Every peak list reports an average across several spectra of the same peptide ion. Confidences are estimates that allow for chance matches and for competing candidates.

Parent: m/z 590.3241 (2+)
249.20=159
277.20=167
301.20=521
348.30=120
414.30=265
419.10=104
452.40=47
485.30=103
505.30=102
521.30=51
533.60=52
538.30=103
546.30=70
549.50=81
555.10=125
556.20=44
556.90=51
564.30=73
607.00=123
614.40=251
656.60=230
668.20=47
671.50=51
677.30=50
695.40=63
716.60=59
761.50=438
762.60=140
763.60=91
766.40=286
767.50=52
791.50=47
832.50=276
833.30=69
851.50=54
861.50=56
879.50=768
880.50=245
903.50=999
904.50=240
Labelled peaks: 903.50 [y9]; 879.50 [b8]; 301.20 [y3]; 761.50 [y7]; 766.40 [b7]; 832.50 [y8]; 414.30 [y4]; 614.40 [y6]; 880.50 [b8 M+1]; 904.50 [y9 M+1]; 277.20 [b2]; 249.20 [a2]; 762.60 [y7 M+1]; 348.30 [b3]; 485.30 [y5]; 538.30 [a5]; 695.40 [b6]; 861.50 [b8-H2O]; 851.50 [a8]; 767.50 [b7 M+1]; 677.30 [b6-H2O]; 452.40 [y9²⁺]
Proposed sequence: LYAAFEALPGK
How sure: 0.99
PTMs: none | Share of listed intensity explained: 79% | Backbone bonds with an ion: 7 of 10 | From protein: Adenylate cyclase (cyaA, P00936) | Position in protein: 422-432 | Residues the ladder does not order: L1-Y2, P9-K11

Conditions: Organism of origin: Escherichia coli. Fragmentation = CID. Fragment tolerance: 0.5 m/z.